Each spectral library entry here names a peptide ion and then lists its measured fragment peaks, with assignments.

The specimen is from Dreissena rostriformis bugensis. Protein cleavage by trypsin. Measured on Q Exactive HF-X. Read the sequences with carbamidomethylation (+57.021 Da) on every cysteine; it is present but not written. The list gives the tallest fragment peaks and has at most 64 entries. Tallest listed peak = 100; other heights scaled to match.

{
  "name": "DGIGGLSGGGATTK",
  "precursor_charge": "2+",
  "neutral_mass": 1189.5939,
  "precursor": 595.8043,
  "peakList": [[101.071,13],[102.055,10],[110.071,25],[115.087,8],[120.081,25],[129.102,86,"y1-H2O"],[130.087,15,"y1-NH3"],[133.043,7],[133.061,8],[136.075,14],[143.118,82],[147.113,35,"y1"],[169.060,12],[171.076,7],[171.113,28],[173.055,11,"b2"],[173.128,13],[175.119,29],[183.112,9],[183.149,12],[187.071,26],[201.123,16],[210.025,16],[211.144,8],[217.081,7],[219.149,18],[226.119,15],[226.155,9],[228.135,12,"internal GIG"],[240.134,17],[244.165,47],[248.161,9,"y2"],[254.150,7],[256.129,7],[258.144,26,"a3"],[268.130,8,"b3-H2O"],[286.140,30,"b3"],[309.157,7],[331.197,33,"y3-H2O"],[343.160,7,"b4"],[349.207,15,"y3"],[372.185,10],[388.232,8],[454.301,7],[472.772,12],[473.273,42],[517.273,18],[529.304,7],[534.282,12,"y6"],[586.345,9],[591.309,26,"y7"],[632.298,32],[640.320,7],[678.340,61,"y8"],[791.418,13,"y9"],[792.322,56],[816.450,21],[848.449,22,"y10"],[887.459,12,"y11-H2O"],[904.422,8],[905.454,100,"y11"],[944.537,11],[1019.443,21],[1020.458,11]]
}
Reliability: 99%

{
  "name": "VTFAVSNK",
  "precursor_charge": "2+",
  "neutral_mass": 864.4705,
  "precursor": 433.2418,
  "peakList": [[102.055,4],[110.072,21],[113.071,5],[120.081,27,"imm(F)"],[128.107,10],[129.102,54,"y1-H2O"],[130.087,10,"y1-NH3"],[136.076,100],[143.118,42],[147.113,26,"y1"],[157.134,6],[171.113,20],[173.129,25,"a2"],[175.119,13],[183.113,6,"b2-H2O"],[185.128,4],[186.124,7],[201.124,17,"b2"],[204.135,9],[207.113,30],[215.138,5],[218.149,5],[219.113,10],[221.092,5],[221.128,7],[226.119,11],[226.155,5],[235.107,21],[237.136,6],[244.129,8,"y2-NH3"],[244.165,22],[249.124,5],[249.160,37],[261.156,9,"y2"],[277.155,13],[296.124,5],[297.693,6],[298.195,7],[320.161,4,"internal TFA"],[325.715,4],[332.232,13],[334.175,5],[341.218,21],[348.190,28,"b3"],[350.135,4],[376.236,5],[394.231,6],[408.241,5],[447.257,25,"y4"],[451.143,7],[479.313,4],[503.284,4],[506.307,5],[507.314,10],[518.292,17,"b5"],[562.284,4],[619.304,29],[621.400,7],[665.363,20,"y6"],[696.355,10],[751.480,6],[766.408,11,"y7"],[782.366,21],[853.405,37]]
}
Reliability: 99%

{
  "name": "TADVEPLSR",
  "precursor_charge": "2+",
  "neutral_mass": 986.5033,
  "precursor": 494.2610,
  "peakList": [[101.071,18],[102.055,12,"imm(E)"],[104.053,9],[110.072,58],[115.087,12],[116.071,11],[120.081,35],[127.087,11],[129.066,9],[129.102,100],[130.086,22],[136.076,25],[143.081,11],[143.118,7],[145.097,35,"a2"],[147.113,36],[155.081,22,"b2-H2O"],[169.097,7],[171.113,7],[173.092,21,"b2"],[173.129,15],[175.119,33,"y1"],[183.077,21],[183.149,15],[186.124,9],[187.107,10],[199.181,16],[200.103,55],[201.124,9],[215.140,10],[223.108,15],[226.119,8],[226.155,14],[239.114,26],[244.166,88],[246.182,8],[268.165,14],[288.118,19,"b3"],[297.119,8],[363.181,8],[375.237,14,"y3"],[414.271,26],[457.277,12],[472.289,42,"y4"],[485.286,13],[489.279,29],[601.331,17,"y5"],[604.305,19],[650.256,11],[652.416,11],[674.349,11],[675.342,42],[700.401,13,"y6"],[721.288,17],[727.438,15],[749.467,44],[760.377,9],[788.424,58],[815.425,36,"y7"],[834.377,9],[846.393,17],[858.478,11],[860.498,9],[899.466,9]]
}
Reliability: 99%

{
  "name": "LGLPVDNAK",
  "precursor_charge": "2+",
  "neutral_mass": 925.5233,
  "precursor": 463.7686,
  "peakList": [[101.071,8],[104.053,5],[110.072,20],[120.081,22],[129.102,43,"y1-H2O"],[130.086,16,"y1-NH3"],[131.118,7],[136.076,19],[143.118,7,"a2"],[145.097,5],[147.113,35,"y1"],[159.076,7],[159.092,23],[169.134,17],[171.076,6],[171.113,24,"b2"],[173.092,11],[173.129,35],[175.119,12],[183.149,5],[185.056,28],[187.143,7],[197.129,9],[199.181,6],[200.139,5,"y2-H2O"],[201.123,10,"y2-NH3"],[203.066,20],[215.139,6],[218.150,5,"y2"],[230.128,5],[231.061,22],[240.134,5],[242.150,8],[258.122,6],[258.149,11],[260.197,5],[262.142,5],[276.155,14],[312.154,13,"internal PVD"],[322.175,44,"y6 2+"],[332.194,16,"y3"],[350.150,5],[399.227,7],[414.718,5],[426.199,13,"internal PVDN"],[430.191,8,"y4-NH3"],[439.216,21],[447.219,29,"y4"],[469.239,6],[476.225,5],[480.207,6],[497.236,16,"internal PVDNA"],[502.279,5],[503.281,6],[546.286,20,"y5"],[625.303,15],[631.351,6],[643.340,100,"y6"],[684.439,6],[687.405,17],[696.337,9],[712.331,6],[730.423,5],[813.453,10,"y8"]]
}
Reliability: 99%

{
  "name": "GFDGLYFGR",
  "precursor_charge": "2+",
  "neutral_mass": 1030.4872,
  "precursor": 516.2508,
  "peakList": [[101.071,4],[102.055,7],[110.072,6],[120.081,89,"imm(F)"],[136.076,15,"imm(Y)"],[143.118,11,"internal GL-CO"],[147.112,8],[158.092,8,"y1-NH3"],[169.133,5],[171.113,7,"internal GL"],[175.119,48,"y1"],[177.102,100,"a2"],[183.149,5],[197.128,4],[199.108,7],[199.180,7],[201.124,8],[205.097,26,"b2"],[207.113,10],[210.025,6],[227.103,7],[229.119,6],[231.114,4],[232.141,10,"y2"],[235.108,5,"internal FD-CO"],[240.098,10],[240.133,5],[245.165,11],[249.124,4],[263.102,5,"internal FD"],[270.109,5],[271.176,18],[283.143,8],[286.140,7,"internal DGL"],[288.203,5],[320.124,9,"b3"],[362.182,8,"y3-NH3"],[379.210,19,"y3"],[387.272,8],[388.184,6],[410.721,4],[413.764,5],[444.225,4],[453.231,6],[459.247,4],[498.304,18],[499.286,10],[524.266,10],[525.260,12],[535.295,7],[542.272,60,"y4"],[581.285,9],[625.314,8],[626.314,14],[655.359,14,"y5"],[682.332,13],[712.377,52,"y6"],[772.381,4],[773.383,16],[795.415,6],[809.385,5],[810.400,5],[820.433,7],[827.403,60,"y7"]]
}
Reliability: 99%